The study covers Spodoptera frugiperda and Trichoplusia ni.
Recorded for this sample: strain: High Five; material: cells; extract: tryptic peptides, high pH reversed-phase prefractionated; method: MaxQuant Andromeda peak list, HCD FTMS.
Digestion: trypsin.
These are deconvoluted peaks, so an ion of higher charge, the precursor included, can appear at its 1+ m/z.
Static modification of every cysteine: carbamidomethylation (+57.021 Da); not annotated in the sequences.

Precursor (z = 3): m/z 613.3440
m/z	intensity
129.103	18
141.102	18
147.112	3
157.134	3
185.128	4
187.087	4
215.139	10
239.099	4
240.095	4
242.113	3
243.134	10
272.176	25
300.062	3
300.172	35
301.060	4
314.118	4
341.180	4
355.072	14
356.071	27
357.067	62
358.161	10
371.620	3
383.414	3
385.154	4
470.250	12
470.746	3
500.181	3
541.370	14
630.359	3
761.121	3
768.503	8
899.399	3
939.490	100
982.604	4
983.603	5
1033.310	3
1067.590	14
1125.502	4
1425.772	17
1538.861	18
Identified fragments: internal IA-CO = 157.134 | internal IA = 185.128 | a2 = 272.176 | b2 = 300.172 | y8++ = 470.250 | y5 = 630.359 | y8 = 939.490 | y9 = 1067.590 | y13 = 1425.772 | y14 = 1538.861
Assignment: LWIASTVKPPDQDLVR
Reliability: 0.90
Mods: none; Elemental formula: C84H136N22O24; Source protein: Activating signal cointegrator 1-like (LOC113505533, A0A7E5WU77); Species: Trichoplusia ni; Precursor neutral mass: 1837.010 Da